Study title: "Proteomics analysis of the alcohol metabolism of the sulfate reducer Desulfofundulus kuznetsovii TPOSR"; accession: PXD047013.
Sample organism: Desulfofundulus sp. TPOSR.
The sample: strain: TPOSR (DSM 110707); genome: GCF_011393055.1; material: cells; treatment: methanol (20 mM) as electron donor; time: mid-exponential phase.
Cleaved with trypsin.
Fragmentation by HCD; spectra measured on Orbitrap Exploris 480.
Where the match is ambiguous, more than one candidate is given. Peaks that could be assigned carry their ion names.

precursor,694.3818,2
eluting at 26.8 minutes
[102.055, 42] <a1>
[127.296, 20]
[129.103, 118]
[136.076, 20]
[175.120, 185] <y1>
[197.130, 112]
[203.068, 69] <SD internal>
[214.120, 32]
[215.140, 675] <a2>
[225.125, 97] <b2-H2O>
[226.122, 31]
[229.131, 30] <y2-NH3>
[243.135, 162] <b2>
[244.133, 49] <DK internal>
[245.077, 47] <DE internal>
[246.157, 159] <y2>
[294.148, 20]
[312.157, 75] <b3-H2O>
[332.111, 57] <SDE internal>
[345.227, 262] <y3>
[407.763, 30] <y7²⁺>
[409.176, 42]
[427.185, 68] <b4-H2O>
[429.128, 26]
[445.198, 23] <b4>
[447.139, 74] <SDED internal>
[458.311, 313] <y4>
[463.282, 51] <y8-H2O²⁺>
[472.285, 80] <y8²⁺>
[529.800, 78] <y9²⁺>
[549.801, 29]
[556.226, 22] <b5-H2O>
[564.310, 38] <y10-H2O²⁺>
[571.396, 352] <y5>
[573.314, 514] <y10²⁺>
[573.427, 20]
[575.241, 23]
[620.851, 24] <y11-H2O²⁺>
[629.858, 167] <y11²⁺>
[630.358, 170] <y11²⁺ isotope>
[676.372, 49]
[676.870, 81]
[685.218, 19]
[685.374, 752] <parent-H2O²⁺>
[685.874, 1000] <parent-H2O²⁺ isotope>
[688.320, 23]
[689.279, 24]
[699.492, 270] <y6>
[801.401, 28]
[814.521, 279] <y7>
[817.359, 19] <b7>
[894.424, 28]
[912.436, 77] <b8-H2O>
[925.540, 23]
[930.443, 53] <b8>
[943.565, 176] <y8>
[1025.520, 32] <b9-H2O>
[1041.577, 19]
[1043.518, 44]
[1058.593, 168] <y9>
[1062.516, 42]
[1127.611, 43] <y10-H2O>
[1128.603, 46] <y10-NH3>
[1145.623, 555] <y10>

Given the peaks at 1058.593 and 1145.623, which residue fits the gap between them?
Observed 87.030, residue mass 87.032, matched to serine (S).

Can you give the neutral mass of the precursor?
1386.749 Da, calculated as (m/z − 1.00728) × 2.

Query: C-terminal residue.
The residue is arginine (R).

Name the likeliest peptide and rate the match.
ELSDEDKLIVAR [very strong, 99%]

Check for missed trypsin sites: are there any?
1: after K7.

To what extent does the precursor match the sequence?
The error is +9.8 ppm relative to the theoretical m/z of 694.3750.

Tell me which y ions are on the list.
y1, y2, y3, y4, y5, y6, y7, y8, y9, y10 and y11.